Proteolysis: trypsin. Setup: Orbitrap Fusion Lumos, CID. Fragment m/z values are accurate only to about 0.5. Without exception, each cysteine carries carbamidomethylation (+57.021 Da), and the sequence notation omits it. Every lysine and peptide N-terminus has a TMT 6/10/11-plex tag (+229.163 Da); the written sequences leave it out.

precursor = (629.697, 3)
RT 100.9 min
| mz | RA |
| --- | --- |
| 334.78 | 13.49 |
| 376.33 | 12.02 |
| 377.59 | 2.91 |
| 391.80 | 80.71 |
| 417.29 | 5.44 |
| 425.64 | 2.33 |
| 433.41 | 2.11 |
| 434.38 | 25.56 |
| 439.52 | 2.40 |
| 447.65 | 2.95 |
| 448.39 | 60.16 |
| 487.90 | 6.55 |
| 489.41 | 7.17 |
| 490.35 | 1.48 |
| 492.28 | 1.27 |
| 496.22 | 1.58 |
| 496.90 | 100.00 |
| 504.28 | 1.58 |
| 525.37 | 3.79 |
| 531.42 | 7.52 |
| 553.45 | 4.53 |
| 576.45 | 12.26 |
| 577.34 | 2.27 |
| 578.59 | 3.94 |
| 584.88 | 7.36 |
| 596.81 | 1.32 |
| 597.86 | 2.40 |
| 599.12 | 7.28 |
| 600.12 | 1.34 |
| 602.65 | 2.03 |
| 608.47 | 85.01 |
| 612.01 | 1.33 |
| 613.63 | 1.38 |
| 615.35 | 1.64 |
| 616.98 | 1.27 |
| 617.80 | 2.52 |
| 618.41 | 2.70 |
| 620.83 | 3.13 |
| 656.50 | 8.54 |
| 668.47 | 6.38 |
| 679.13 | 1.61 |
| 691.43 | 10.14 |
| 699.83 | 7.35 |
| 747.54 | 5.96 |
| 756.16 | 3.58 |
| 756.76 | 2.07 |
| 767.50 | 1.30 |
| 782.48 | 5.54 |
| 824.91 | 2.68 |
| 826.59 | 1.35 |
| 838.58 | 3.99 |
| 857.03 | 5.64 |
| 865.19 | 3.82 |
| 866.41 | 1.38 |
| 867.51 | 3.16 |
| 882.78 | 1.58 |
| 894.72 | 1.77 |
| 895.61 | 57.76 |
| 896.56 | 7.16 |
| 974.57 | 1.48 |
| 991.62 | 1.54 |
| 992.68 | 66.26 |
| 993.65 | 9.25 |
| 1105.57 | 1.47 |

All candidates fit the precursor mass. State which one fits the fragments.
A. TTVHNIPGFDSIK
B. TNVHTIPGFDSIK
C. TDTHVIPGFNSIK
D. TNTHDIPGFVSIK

A, TTVHNIPGFDSIK.

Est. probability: 0.99
Peaks accounted for: 376.33 [y1]; 489.41 [y2]; 576.45 [y3]; 691.43 [y4]; 838.58 [y5]; 553.45 [y8²⁺]; 531.42 [b3]; 668.47 [b4]; 334.78 [b4²⁺]; 782.48 [b5]; 391.80 [b5²⁺]; 525.37 [b8²⁺]; 599.12 [b9²⁺]; 656.50 [b10²⁺]; 448.39 [y6²⁺ or b6²⁺]; 496.90 [y7²⁺ or b7²⁺]; 895.61 [y6 or b6]; 992.68 [b7 or y7]; 490.35 [y2+i]; 577.34 [y3+i]